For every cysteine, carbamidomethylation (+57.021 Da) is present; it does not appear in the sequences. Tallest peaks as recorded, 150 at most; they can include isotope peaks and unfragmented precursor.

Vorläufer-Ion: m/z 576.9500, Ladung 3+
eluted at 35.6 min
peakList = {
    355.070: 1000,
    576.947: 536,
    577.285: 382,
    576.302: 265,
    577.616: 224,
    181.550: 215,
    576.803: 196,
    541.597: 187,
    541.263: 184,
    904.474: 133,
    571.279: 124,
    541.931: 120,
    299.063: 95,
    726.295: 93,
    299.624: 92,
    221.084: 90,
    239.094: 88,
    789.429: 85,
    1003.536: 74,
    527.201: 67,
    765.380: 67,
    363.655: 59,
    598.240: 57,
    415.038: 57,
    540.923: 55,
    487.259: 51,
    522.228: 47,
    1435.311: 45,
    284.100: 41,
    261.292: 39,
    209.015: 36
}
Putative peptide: HGTCAAQVDALNSEKK
Estimated probability: 0.90
Close rivals: none found
Formula: C70H117N23O26S | Calculated monoisotopic mass: 1727.8261 Da | Precursor mass error: +1.2 ppm | Intensity explained: 38% | Bonds covered: 4 of 15 | Protein: Ribonuclease T2-B (Rnaset2b, C0HKG6) | Species: Mus musculus
Ion assignments: 299.62 b6^2+, 363.66 b7^2+, 527.20 b5, 571.28 parent-17^3+, 576.95 parent^3+, 577.29 parent^3+ isotope, 577.62 parent^3+ 2nd isotope, 598.24 b6, 726.30 b7, 904.47 y8, 1003.54 y9

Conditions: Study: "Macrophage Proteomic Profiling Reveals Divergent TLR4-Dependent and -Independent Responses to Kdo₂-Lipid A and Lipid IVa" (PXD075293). Species sampled: Mus musculus. The enzyme used for digestion was trypsin. Data were collected with HCD fragmentation on LTQ Orbitrap Elite.